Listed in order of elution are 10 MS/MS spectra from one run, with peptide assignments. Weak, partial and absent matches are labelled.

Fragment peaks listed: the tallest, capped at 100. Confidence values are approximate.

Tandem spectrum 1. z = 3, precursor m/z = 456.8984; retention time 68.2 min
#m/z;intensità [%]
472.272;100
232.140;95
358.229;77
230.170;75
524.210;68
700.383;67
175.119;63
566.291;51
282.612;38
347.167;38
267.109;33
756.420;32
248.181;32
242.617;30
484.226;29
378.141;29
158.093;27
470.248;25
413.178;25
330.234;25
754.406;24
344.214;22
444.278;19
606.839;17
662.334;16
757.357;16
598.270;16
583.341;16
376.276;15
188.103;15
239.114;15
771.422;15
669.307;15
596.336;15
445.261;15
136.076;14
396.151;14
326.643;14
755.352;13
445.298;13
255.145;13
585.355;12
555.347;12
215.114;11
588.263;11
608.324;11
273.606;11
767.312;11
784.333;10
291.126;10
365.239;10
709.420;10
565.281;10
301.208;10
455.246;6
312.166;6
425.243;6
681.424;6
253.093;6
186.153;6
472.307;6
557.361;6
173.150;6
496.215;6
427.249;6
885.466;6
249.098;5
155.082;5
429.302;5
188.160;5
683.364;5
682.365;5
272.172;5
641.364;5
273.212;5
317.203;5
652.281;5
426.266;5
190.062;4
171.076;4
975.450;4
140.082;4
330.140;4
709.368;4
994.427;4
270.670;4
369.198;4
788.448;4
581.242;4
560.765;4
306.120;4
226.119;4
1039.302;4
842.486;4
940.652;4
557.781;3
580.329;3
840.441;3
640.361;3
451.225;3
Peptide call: [TMT6plex]-QNLDANHDGR
ID confidence: confident
Peak labels: 472.27 (b2), 232.14 (y2), 358.23 (b1), 230.17 (whole tag), 700.38 (b4), 175.12 (y1), 347.17 (y3), 242.62 (y4²⁺), 484.23 (y4), 158.09 (y1-NH3), 330.23 (a1), 444.28 (a2), 598.27 (y5), 771.42 (b5), 669.31 (y6), 326.64 (y6-NH3²⁺), 585.36 (b3), 215.11 (y2-NH3), 767.31 (y7-NH3), 784.33 (y7), 291.13 (y5-NH3²⁺), 455.25 (b2-NH3), 253.09 (internal-HD), 557.36 (a3), 885.47 (b6), 652.28 (y6-NH3), 330.14 (y3-NH3), 994.43 (y9-NH3), 581.24 (y5-NH3), 560.77 (b8-NH3²⁺), 451.23 (precursor-NH3³⁺)

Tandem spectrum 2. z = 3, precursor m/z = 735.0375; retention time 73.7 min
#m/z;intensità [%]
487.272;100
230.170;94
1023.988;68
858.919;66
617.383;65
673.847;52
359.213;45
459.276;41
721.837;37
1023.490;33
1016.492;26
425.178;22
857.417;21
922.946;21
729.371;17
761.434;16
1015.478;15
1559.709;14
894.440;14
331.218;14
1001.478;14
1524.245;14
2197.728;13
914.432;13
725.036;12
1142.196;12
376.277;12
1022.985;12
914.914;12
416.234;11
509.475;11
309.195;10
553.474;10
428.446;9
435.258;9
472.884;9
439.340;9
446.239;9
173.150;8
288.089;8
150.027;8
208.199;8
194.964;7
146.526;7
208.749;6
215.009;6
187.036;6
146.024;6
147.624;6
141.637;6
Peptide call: [TMT6plex]-EGAP[Oxidation]GAEGSP[Oxidation]GRDGSP[Oxidation]GAK[TMT6plex]
ID confidence: likely
Peak labels: 487.27 (b3), 230.17 (whole tag), 858.92 (y16²⁺), 617.38 (y4), 673.85 (y12²⁺), 359.21 (b1), 459.28 (a3), 721.84 (b13²⁺), 857.42 (b7), 922.95 (y18²⁺), 729.37 (precursor-NH3³⁺), 761.43 (y6), 894.44 (y17²⁺), 331.22 (a1), 1001.48 (b9), 914.43 (b8), 376.28 (y1), 416.23 (b2), 309.20 (y4²⁺)

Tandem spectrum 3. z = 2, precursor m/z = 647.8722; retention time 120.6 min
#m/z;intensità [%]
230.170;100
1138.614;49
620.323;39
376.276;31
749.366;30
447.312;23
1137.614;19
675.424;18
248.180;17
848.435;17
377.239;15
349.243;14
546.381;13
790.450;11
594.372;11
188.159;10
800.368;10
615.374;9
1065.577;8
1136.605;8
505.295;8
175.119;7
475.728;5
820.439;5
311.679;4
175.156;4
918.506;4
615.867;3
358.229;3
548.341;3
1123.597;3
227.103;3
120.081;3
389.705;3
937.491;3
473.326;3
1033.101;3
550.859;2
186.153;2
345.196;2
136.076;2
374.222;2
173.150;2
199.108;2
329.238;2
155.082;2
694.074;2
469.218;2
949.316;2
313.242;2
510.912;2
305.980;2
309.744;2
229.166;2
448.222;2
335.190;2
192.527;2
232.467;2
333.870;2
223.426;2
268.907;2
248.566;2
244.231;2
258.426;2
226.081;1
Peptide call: [TMT6plex]-FQDEVAK[TMT6plex]
ID confidence: confident
Peak labels: 230.17 (whole tag), 620.32 (b3), 376.28 (y1), 749.37 (b4), 447.31 (y2), 675.42 (y4), 848.44 (b5), 377.24 (b1), 349.24 (a1), 546.38 (y3), 790.45 (y5), 505.30 (b2), 820.44 (a5), 918.51 (y6), 120.08 (immonium F)

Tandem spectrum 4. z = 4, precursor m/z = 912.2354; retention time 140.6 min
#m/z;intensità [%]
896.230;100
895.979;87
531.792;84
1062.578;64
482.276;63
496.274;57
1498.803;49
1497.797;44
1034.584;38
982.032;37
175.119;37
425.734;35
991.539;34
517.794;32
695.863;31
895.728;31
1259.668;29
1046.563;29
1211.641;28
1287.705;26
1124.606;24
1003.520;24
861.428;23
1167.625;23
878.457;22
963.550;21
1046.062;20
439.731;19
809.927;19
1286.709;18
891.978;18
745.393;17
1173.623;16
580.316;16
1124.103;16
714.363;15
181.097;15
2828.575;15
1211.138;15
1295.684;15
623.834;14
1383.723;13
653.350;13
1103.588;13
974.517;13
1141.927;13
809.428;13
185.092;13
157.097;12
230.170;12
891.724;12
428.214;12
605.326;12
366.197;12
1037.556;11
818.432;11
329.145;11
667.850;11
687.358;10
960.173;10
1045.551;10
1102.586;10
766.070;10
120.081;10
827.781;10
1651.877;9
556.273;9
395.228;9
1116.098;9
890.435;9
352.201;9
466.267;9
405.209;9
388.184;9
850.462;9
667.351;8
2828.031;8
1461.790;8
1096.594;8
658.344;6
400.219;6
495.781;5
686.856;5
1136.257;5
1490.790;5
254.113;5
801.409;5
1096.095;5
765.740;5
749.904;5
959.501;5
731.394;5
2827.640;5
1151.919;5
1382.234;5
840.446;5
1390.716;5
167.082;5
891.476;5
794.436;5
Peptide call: [TMT6plex]-ERESFLAPSSGVQPTLAM[Oxidation]PNIAVGQNVTVTER selected as M+2
ID confidence: likely
Next best: [TMT6plex]-ERESFLAPSSGVQP[Oxidation]TLAMPNIAVGQNVTVTER selected as M+2 - unlikely; [TMT6plex]-ERESFLAPSSGVQPTLAM[Oxidation]PN[Deamidated]IAVGQNVTVTER selected as M+1 - unlikely
Peak labels (best match): 896.23 (precursor-CH4SO⁴⁺+2i), 895.98 (precursor-CH4SO⁴⁺+i), 531.79 (b7²⁺), 1062.58 (b7), 496.27 (b6²⁺), 1498.80 (y14+i), 1497.80 (y14), 1034.58 (a7), 175.12 (y1), 991.54 (b6), 695.86 (b11²⁺), 895.73 (precursor-CH4SO⁴⁺), 1046.56 (b7-NH3+i), 1287.71 (y12+i), 1003.52 (y9), 861.43 (b5-NH3), 878.46 (b5), 963.55 (a6), 439.73 (b5²⁺), 809.93 (b13²⁺+i), 1286.71 (y12), 745.39 (b12²⁺), 1173.62 (y11), 580.32 (b8²⁺), 714.36 (b4-NH3), 623.83 (b9²⁺), 1383.72 (y27²⁺), 1103.59 (y10+i), 974.52 (b6-NH3), 809.43 (b13²⁺), 230.17 (whole tag), 428.21 (internal-PSSGV), 605.33 (y5), 366.20 (b4²⁺), 818.43 (y7), 329.15 (internal-PSSG), 667.85 (b10²⁺+i), 687.36 (b11-H2O²⁺+i), 1045.55 (b7-NH3), 1102.59 (y10), 120.08 (immonium F), 1651.88 (y16-CH4SO), 556.27 (internal-PSSGVQ), 405.21 (y3), 388.18 (y3-NH3), 850.46 (a5), 667.35 (b10²⁺), 658.34 (b10-H2O²⁺), 686.86 (b11-H2O²⁺), 801.41 (y7-NH3), 731.39 (b4), 1390.72 (b11)

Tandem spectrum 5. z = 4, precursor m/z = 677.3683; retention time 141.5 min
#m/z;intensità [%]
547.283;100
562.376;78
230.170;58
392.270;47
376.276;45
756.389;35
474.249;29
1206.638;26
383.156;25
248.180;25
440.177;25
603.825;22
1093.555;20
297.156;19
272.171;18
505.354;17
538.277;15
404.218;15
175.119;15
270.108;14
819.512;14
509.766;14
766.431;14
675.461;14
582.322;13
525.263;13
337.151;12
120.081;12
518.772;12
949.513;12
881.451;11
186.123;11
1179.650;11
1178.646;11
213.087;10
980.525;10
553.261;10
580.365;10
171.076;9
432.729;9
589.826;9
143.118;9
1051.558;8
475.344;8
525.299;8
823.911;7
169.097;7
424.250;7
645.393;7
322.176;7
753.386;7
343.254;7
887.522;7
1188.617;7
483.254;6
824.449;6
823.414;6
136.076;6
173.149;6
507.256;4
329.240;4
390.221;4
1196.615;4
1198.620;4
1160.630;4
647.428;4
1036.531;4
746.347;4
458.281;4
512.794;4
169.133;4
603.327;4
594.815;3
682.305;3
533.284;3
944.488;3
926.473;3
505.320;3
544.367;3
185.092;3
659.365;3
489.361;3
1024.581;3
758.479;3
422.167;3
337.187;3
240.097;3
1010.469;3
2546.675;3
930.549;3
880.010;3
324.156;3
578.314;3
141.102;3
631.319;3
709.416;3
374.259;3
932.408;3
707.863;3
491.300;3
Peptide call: no reliable match

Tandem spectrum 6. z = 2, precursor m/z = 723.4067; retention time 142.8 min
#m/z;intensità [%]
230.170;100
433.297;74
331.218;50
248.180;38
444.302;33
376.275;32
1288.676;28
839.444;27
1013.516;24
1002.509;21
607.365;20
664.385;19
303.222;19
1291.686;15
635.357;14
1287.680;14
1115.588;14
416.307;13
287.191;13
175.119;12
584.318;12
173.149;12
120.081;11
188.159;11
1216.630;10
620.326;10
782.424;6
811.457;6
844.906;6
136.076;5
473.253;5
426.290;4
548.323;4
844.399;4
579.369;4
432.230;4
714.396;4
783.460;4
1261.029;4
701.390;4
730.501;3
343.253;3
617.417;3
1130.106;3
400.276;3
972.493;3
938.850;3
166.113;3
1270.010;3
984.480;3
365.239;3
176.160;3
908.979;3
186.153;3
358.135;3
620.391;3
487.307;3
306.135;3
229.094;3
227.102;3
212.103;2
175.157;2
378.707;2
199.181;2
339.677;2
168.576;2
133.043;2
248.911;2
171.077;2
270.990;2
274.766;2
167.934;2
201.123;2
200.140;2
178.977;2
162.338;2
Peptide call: [TMT6plex]-TLYGFSDGK[TMT6plex]
ID confidence: confident
Peak labels: 230.17 (whole tag), 433.30 (y2), 331.22 (b1), 444.30 (b2), 376.28 (y1), 839.44 (y6), 1013.52 (b7), 1002.51 (y7), 607.37 (b3), 664.39 (b4), 303.22 (a1), 635.36 (y4), 1115.59 (y8), 416.31 (a2), 120.08 (immonium F), 782.42 (y5), 811.46 (b5), 136.08 (immonium Y), 426.29 (b2-H2O), 548.32 (y3), 579.37 (a3), 714.40 (precursor-H2O²⁺), 783.46 (a5)

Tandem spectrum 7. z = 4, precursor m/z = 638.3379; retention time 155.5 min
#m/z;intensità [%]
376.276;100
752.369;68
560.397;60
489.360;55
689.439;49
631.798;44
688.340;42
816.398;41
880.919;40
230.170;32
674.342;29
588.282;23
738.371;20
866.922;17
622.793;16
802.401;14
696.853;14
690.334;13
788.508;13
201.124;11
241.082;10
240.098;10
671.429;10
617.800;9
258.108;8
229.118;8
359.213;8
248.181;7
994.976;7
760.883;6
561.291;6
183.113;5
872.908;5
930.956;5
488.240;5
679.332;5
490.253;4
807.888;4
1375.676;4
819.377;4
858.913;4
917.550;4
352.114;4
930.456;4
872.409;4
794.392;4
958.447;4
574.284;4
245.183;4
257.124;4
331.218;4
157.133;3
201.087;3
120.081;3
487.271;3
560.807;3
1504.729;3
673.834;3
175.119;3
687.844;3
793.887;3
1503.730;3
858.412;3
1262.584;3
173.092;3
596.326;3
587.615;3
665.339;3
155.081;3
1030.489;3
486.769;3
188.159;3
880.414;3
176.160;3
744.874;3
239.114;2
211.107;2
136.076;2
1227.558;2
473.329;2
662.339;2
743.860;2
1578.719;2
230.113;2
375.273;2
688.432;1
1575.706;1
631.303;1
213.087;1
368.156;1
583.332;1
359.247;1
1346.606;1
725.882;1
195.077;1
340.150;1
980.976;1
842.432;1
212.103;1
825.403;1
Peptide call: [TMT6plex]-EMAEERAESLQQEVEALK[TMT6plex] selected as M+2
ID confidence: confident
Peak labels: 376.28 (y1), 752.37 (b11²⁺), 560.40 (y3), 489.36 (y2), 689.44 (y4), 631.80 (b9²⁺), 688.34 (b10²⁺), 816.40 (b12²⁺), 880.92 (b13²⁺), 230.17 (whole tag), 588.28 (b8²⁺), 622.79 (b9-H2O²⁺), 690.33 (b4), 788.51 (y5), 201.12 (internal-SL), 240.10 (internal-QE-H2O), 671.43 (y4-H2O), 258.11 (internal-QE), 229.12 (internal-EV), 359.21 (b1), 994.98 (b15²⁺), 561.29 (b3), 183.11 (internal-SL-H2O), 872.91 (b13-NH3²⁺+i), 930.96 (b14²⁺+i), 488.24 (b6²⁺), 679.33 (b10-H2O²⁺), 490.25 (b2), 807.89 (b12-NH3²⁺), 1375.68 (b10), 819.38 (b5), 917.55 (y6), 930.46 (b14²⁺), 872.41 (b13-NH3²⁺), 958.45 (b6-NH3), 245.18 (y2²⁺), 257.12 (internal-QQ), 331.22 (a1), 201.09 (internal-AE), 1504.73 (b11+i), 1503.73 (b11), 1262.58 (b9), 173.09 (internal-AE-CO), 1030.49 (b16²⁺), 211.11 (internal-EV-H2O), 662.34 (a4), 743.86 (b11-NH3²⁺), 230.11 (internal-QE-CO), 359.25 (y1-NH3)

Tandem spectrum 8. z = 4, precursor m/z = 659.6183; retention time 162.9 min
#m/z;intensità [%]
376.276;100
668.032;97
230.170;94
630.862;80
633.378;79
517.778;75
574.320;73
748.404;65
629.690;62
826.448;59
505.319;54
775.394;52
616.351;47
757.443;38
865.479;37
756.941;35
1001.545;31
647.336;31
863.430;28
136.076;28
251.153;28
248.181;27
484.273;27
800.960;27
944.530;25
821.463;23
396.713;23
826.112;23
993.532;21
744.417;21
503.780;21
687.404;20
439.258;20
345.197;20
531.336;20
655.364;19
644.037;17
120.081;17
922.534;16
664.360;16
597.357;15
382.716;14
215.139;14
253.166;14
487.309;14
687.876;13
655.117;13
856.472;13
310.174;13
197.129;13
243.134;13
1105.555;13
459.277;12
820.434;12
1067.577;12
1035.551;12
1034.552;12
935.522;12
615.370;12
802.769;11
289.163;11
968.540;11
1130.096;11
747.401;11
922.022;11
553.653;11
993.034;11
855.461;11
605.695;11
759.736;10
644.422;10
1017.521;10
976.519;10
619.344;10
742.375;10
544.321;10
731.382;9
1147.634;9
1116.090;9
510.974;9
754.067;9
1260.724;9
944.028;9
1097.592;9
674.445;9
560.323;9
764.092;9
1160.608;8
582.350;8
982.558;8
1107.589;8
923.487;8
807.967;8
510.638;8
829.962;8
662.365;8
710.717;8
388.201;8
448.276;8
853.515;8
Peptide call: [TMT6plex]-DRYQIELLLRELDDQEK[TMT6plex] selected as M+1
ID confidence: confident
Peak labels: 376.28 (y1), 668.03 (b14³⁺), 230.17 (whole tag), 630.86 (b8²⁺), 633.38 (y3), 517.78 (b6²⁺), 574.32 (b7²⁺), 748.40 (y4), 629.69 (b13³⁺), 505.32 (y2), 775.39 (b4-NH3), 616.35 (y3-NH3), 757.44 (b10-NH3²⁺+i), 865.48 (y12²⁺), 756.94 (b10-NH3²⁺), 1001.55 (b14²⁺), 647.34 (b3-NH3), 863.43 (y5), 136.08 (immonium Y), 251.15 (b2²⁺), 484.27 (b2-NH3), 800.96 (y11²⁺), 944.53 (b13²⁺+i), 821.46 (b11-NH3²⁺), 396.71 (b4²⁺), 993.53 (b14-NH3²⁺+i), 744.42 (y10²⁺), 687.40 (b9²⁺), 345.20 (b1), 655.36 (precursor-NH3⁴⁺+i), 664.36 (b3), 215.14 (internal-IE-CO), 253.17 (y2²⁺), 487.31 (y2-H2O), 687.88 (y9²⁺), 655.12 (precursor-NH3⁴⁺), 856.47 (y12-H2O²⁺), 243.13 (internal-IE), 1105.56 (y7), 1067.58 (y15²⁺), 1035.55 (b6+i), 1034.55 (b6), 935.52 (b13-NH3²⁺), 615.37 (y3-H2O), 1130.10 (b16²⁺), 922.02 (y13²⁺), 553.65 (b11³⁺), 993.03 (b14-NH3²⁺), 1017.52 (b6-NH3), 976.52 (y6), 731.38 (y4-NH3), 1147.63 (b7), 510.97 (b10³⁺+i), 1260.72 (b8), 944.03 (b13²⁺), 764.09 (y16³⁺), 510.64 (b10³⁺), 710.72 (b15³⁺), 388.20 (b4-NH3²⁺)

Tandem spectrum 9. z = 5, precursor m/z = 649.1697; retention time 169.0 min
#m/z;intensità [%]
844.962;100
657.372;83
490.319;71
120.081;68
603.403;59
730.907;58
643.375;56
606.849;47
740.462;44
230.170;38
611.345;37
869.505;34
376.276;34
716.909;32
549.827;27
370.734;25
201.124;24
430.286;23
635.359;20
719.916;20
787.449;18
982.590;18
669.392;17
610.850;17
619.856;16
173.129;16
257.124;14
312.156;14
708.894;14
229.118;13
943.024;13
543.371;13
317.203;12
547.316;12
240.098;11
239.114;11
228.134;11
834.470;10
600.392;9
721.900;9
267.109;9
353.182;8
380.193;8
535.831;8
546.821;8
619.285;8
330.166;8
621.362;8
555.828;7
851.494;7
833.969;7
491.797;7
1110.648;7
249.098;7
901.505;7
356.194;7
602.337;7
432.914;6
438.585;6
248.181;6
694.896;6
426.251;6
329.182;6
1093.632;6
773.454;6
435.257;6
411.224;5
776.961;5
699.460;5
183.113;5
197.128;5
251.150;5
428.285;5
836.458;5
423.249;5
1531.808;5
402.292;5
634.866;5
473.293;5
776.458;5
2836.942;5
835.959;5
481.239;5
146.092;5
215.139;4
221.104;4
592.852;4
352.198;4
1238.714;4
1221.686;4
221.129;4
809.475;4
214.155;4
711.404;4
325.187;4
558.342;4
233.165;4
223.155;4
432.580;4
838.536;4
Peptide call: [TMT6plex]-SLIGVRNENTFLDLTVQQIEHLNK[TMT6plex] selected as M+2
ID confidence: confident
Peak labels: 844.96 (b13²⁺), 657.37 (b10²⁺), 490.32 (y2), 120.08 (immonium F), 603.40 (y3), 730.91 (b11²⁺), 606.85 (b9²⁺), 740.46 (y4), 230.17 (whole tag), 611.35 (y8-NH3²⁺), 869.51 (y5), 376.28 (y1), 549.83 (b8²⁺), 370.73 (y4²⁺), 201.12 (internal-TV), 430.29 (b2), 719.92 (y10²⁺), 787.45 (b12²⁺), 982.59 (y6), 669.39 (y9²⁺), 610.85 (y8-H2O²⁺), 619.86 (y8²⁺), 173.13 (internal-TV-CO), 257.12 (internal-QQ), 312.16 (internal-DLT-H2O), 229.12 (internal-LD), 943.02 (b15-H2O²⁺), 543.37 (b3), 317.20 (b1), 547.32 (y7-NH3²⁺), 239.11 (internal-EH-CO), 228.13 (internal-VQ), 834.47 (y12²⁺+i), 600.39 (b4), 721.90 (b11-H2O²⁺), 267.11 (internal-EH), 380.19 (internal-IEH), 546.82 (y7-H2O²⁺), 330.17 (internal-DLT), 555.83 (y7²⁺), 851.49 (y5-H2O), 833.97 (y12²⁺), 491.80 (y6²⁺), 1110.65 (y7), 249.10 (internal-EH-H2O), 901.51 (b14²⁺), 356.19 (internal-VQQ), 426.25 (y5-H2O²⁺), 329.18 (internal-TVQ), 435.26 (y5²⁺), 776.96 (y11²⁺+i), 699.46 (b5), 183.11 (internal-TV-H2O), 197.13 (internal-LT-H2O), 251.15 (internal-HL), 428.29 (b6²⁺), 836.46 (b13-H2O²⁺+i), 402.29 (a2), 473.29 (y2-NH3), 776.46 (y11²⁺), 835.96 (b13-H2O²⁺), 215.14 (internal-LT), 1238.71 (y8), 1221.69 (y8-NH3), 711.40 (y10-NH3²⁺), 223.16 (internal-HL-CO), 838.54 (b6-NH3)

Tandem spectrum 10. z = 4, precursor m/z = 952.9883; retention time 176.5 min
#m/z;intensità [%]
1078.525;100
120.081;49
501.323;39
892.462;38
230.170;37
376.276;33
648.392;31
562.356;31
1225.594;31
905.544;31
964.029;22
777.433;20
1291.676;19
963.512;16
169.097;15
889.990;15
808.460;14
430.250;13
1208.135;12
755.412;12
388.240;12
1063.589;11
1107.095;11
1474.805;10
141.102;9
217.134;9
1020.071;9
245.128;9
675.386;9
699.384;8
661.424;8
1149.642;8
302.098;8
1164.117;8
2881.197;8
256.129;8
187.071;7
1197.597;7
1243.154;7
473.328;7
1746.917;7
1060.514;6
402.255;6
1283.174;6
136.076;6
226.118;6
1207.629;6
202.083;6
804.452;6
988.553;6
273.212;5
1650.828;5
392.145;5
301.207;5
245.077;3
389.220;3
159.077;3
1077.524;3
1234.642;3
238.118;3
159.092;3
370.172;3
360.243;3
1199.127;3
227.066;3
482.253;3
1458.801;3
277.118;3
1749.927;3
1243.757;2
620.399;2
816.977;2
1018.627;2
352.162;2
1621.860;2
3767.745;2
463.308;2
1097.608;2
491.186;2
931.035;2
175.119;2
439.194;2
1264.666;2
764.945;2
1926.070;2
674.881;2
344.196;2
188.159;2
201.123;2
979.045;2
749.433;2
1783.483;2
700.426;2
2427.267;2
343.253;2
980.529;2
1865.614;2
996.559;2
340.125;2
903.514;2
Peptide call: [TMT6plex]-GTLFEDADFPASNSSLFYSERPQIPFVWK[TMT6plex] selected as M+2
ID confidence: probable
Next best: [TMT6plex]-GTLFEDADFPASN[Deamidated]SSLFYSERPQIPFVWK[TMT6plex] selected as M+1 - unlikely
A deamidated peptide is hard to tell from a heavier isotope of the unmodified one.
Peak labels (best match): 1078.53 (b8), 120.08 (immonium F), 501.32 (b3), 892.46 (b6), 230.17 (whole tag), 376.28 (y1), 648.39 (b4), 562.36 (y2), 1225.59 (b9), 905.54 (y5), 777.43 (b5), 1291.68 (y20²⁺), 169.10 (internal-PA), 889.99 (y12²⁺), 808.46 (y11²⁺), 1208.14 (y18²⁺+i), 388.24 (b2), 1063.59 (y15²⁺), 1107.10 (y16²⁺), 141.10 (internal-PA-CO), 217.13 (internal-FP-CO), 1020.07 (y14²⁺), 245.13 (internal-FP), 661.42 (y3), 302.10 (internal-DAD), 1164.12 (y17²⁺), 256.13 (internal-PAS), 187.07 (internal-DA), 1197.60 (a9), 1243.15 (y19²⁺), 473.33 (a3), 1060.51 (b8-H2O), 1283.17 (y20-NH3²⁺), 136.08 (immonium Y), 226.12 (internal-PQ), 1207.63 (y18²⁺), 202.08 (internal-SN), 392.15 (internal-FED), 245.08 (internal-ED), 159.08 (internal-AS), 1234.64 (y19-NH3²⁺), 238.12 (internal-PAS-H2O), 159.09 (immonium W), 370.17 (internal-PASN), 360.24 (a2), 1199.13 (y18-NH3²⁺), 227.07 (internal-ED-H2O), 277.12 (internal-FE), 620.40 (a4), 1018.63 (y6), 764.95 (y10²⁺), 1926.07 (y13), 344.20 (internal-PFV), 201.12 (internal-SL), 700.43 (y9²⁺)

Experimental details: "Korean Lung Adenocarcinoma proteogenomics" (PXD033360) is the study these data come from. The sample is from Homo sapiens. Experimental condition: material: lung tissue; clinical group: never-smoker lung adenocarcinoma without EGFR or ALK alteration; extract: tryptic peptides, high-pH reversed-phase fraction, global proteome; fraction: 12. Digest: trypsin. Peptides were fragmented with HCD and the spectra were recorded on Q Exactive.